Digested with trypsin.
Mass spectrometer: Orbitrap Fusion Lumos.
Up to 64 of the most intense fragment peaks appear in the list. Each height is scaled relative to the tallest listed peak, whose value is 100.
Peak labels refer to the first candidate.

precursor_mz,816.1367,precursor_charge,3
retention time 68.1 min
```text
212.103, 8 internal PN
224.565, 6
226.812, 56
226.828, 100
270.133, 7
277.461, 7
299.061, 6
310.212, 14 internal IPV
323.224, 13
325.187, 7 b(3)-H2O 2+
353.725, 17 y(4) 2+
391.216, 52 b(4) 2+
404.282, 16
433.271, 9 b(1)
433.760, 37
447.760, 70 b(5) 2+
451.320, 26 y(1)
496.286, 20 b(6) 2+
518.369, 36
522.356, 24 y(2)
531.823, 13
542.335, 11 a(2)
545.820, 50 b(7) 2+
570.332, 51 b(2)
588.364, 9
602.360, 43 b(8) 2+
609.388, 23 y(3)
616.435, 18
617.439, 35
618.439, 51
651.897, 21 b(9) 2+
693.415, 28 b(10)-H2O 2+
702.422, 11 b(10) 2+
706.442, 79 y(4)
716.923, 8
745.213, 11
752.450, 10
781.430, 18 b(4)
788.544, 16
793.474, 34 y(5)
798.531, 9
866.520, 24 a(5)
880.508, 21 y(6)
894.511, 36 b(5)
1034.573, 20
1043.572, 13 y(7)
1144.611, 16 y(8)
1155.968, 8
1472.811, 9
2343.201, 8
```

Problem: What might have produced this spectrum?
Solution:
- [+304.2071]-QHPNIPVLVTYSSPSAK[+304.2071] (almost certain)

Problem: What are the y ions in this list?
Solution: y1, y2, y3, y4, y5, y6, y7 and y8.

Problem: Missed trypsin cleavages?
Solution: Missed sites: 0.

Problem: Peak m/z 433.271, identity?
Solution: It is b(1) at m/z 433.271: the first residue (Q), charge 1+.